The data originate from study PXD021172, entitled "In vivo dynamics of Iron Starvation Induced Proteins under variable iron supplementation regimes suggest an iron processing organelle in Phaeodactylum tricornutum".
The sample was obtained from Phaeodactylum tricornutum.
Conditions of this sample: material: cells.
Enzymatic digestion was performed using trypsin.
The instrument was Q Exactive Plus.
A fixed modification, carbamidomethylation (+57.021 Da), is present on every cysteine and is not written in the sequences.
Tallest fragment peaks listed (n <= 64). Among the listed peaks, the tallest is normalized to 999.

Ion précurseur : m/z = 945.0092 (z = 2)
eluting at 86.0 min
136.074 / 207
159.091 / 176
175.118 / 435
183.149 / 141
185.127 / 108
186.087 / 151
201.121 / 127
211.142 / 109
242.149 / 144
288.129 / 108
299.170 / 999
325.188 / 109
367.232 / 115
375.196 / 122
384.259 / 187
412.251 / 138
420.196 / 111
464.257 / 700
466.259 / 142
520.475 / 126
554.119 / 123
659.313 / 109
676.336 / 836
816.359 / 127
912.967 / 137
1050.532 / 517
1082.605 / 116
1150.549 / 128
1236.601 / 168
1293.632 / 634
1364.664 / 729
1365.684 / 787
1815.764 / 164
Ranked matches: {"IGQLLAGWNFIPDFAAR": "99%"}
Modifications: none | Formula: C90H133N23O22 | Monoisotopic mass: 1887.9996 Da | Precursor mass error: +2.3 ppm | Intensity explained: 70% | Source protein: 1-alkyl-2-acetylglycerophosphocholine esterase (PTTT1_LOCUS43594, A0A8J9SGI0) | Location: 234-250 | Species: Phaeodactylum tricornutum
Fragment assignments: 175.118 = y1; 464.257 = y4; 676.336 = y6; 1050.532 = y9; 1236.601 = y10; 1293.632 = y11; 1364.664 = y12; 299.170 = b3; 412.251 = b4; 659.313 = y6-NH3; 384.259 = a4; 183.149 = int(IP-CO); 185.127 = int(LA); 186.087 = int(GQ); 211.142 = int(IP); 242.149 = int(QL); 159.091 = immonium W